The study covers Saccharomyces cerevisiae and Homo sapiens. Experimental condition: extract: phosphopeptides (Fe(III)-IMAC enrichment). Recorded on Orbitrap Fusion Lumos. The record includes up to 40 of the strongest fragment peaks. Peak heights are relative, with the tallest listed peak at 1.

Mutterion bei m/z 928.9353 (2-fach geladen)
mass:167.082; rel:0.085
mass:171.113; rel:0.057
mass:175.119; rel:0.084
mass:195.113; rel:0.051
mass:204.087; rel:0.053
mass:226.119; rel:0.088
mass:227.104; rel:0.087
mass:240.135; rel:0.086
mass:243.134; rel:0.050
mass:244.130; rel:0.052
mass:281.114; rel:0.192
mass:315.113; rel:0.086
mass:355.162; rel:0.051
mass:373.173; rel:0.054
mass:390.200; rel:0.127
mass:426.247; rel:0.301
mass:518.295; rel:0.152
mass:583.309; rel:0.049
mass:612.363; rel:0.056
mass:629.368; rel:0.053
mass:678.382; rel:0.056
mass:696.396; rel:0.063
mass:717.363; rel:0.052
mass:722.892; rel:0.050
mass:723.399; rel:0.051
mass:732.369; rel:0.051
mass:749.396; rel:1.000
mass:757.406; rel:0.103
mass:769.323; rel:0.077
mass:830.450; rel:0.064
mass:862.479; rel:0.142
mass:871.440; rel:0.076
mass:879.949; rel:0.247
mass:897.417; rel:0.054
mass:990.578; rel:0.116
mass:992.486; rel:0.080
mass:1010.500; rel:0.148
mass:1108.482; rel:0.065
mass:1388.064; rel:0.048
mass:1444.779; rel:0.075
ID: not identified
Precursor neutral mass: 1855.856 Da